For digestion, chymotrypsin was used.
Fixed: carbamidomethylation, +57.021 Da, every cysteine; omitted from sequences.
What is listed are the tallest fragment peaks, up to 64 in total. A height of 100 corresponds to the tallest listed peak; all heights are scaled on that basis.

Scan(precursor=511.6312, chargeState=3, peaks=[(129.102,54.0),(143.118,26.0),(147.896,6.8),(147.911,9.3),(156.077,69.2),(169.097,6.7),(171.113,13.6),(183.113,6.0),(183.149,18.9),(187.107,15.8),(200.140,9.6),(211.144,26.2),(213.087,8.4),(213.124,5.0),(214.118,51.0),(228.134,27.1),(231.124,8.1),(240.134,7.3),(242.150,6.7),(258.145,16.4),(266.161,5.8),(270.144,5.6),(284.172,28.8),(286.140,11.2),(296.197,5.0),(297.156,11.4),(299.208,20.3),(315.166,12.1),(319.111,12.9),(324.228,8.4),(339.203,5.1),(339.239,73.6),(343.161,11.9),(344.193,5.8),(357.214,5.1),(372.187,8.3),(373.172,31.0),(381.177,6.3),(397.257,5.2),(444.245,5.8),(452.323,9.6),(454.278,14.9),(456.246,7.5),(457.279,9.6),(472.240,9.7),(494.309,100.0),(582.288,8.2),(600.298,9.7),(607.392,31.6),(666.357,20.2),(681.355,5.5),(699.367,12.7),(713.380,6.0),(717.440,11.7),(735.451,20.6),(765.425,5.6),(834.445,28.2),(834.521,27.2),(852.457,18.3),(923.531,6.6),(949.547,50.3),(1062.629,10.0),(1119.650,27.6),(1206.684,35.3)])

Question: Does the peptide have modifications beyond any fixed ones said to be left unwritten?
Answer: No, there is none to report.

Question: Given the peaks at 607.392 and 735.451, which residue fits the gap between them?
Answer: The difference is 128.059, which corresponds to glutamine (Q), residue mass 128.059.

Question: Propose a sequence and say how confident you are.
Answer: VGGLSGLDVQLPIKH
Probability: 0.99

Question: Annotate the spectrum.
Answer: 156.077 is y1, 284.172 is y2, 397.257 is y3, 494.309 is y4, 607.392 is y5, 735.451 is y6, 834.521 is y7, 949.547 is y8, 1062.629 is y9, 1119.650 is y10, 1206.684 is y11, 214.118 is b3, 699.367 is b8, 266.161 is y2-H2O, 681.355 is b8-H2O, 129.102 is a2, 143.118 is int GL-CO, 171.113 is int GL, 183.149 is int LP-CO, 200.140 is int VQ-CO, 211.144 is int LP, 228.134 is int VQ, 240.134 is int GLS-H2O, 242.150 is int QL, 258.145 is int GLS, 286.140 is int GLD, 315.166 is int GGLS, 324.228 is int LPI, 339.203 is int QLP, 339.239 is int PIK, 343.161 is int DVQ, 373.172 is int SGLD, 452.323 is int LPIK, 456.246 is int LDVQ

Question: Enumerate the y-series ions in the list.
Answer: y1, y2, y3, y4, y5, y6, y7, y8, y9, y10 and y11.

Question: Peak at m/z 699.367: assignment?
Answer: Ion: b8. m/z: 699.367. Corresponds to the first 8 residues (VGGLSGLD), charge 1+.

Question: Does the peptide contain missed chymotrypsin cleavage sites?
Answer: Total missed: 2 (after L4 and L7).

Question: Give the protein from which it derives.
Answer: Enoyl reductase (ER) domain-containing protein (CELE_ZK829.7, Q23624), residues 271 to 285.